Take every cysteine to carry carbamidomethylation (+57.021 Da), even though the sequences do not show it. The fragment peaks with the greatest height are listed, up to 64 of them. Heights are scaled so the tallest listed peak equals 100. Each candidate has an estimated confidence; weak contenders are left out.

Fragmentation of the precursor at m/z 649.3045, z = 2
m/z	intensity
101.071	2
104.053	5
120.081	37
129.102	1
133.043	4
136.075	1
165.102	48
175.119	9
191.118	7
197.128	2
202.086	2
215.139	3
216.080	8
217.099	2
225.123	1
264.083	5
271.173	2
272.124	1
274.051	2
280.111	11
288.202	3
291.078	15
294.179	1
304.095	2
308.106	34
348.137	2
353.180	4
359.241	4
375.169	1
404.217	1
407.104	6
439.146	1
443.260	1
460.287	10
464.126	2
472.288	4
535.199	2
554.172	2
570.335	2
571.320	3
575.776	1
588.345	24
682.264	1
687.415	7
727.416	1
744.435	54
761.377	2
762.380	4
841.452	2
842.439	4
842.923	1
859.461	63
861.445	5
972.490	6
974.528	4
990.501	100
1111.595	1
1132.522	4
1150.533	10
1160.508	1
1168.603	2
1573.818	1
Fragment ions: 101.07: Imm-Q, 104.05: Imm-M, 120.08: Imm-F, 133.04: Imm-C(cam), 175.12: y1, 271.17: y2-17, 272.12: internal DGV, 280.11: a2, 288.20: y2, 304.10: internal MDG, 308.11: b2, 359.24: y3, 407.10: internal CMD, 439.15: b3, 443.26: y4-17, 460.29: y4, 464.13: internal CMDG, 554.17: b4, 570.34: y5-18, 571.32: y5-17, 588.35: y5, 687.42: y6, 744.44: y7, 841.45: y8-18, 842.44: y8-17, 859.46: y8, 972.49: y9-18, 990.50: y9, 1132.52: y10-18, 1150.53: y10
Hits:
1) FCMDGVQTALR (almost certain)
Modifications: only the fixed ones | Chemical formula: C54H88N16O17S2 | Backbone bonds with an ion: 10 of 10 | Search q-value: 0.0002 | Observed mass: 1296.594 Da

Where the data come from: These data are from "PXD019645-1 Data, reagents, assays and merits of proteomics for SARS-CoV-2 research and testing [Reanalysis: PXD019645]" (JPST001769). Proteolysis was carried out with trypsin. For these measurements the instrument was Orbitrap Fusion Lumos.